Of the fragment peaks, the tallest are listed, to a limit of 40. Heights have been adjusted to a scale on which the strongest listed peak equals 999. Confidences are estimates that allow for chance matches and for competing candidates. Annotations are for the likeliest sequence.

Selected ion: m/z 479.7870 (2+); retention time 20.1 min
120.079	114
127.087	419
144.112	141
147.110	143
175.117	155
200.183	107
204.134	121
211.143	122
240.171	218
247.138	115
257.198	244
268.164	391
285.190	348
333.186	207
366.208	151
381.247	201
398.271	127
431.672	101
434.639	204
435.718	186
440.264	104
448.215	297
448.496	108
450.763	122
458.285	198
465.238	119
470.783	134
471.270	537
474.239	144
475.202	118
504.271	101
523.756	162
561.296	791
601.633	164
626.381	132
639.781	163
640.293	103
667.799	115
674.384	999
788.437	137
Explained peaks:
- 144.112: a1
- 175.117: y1
- 257.198: a2
- 268.164: b2-NH3
- 285.190: b2
- 333.186: y3
- 381.247: b3-NH3
- 398.271: b3
- 448.215: y4
- 470.783: p-H2O²⁺
- 471.270: p-NH3²⁺
- 561.296: y5
- 626.381: b5
- 674.384: y6
Interpretation: K[+43.0058]LILDSAR [more likely than not, 75%]; else [+43.0058]-KLILDSAR [less likely, 15%]
Taxon: Homo sapiens

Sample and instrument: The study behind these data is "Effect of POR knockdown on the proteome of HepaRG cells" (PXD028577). Species of origin: Homo sapiens. The proteins underwent trypsin digestion. Acquisition was done on 6550 iFunnel Q-TOF LC/MS.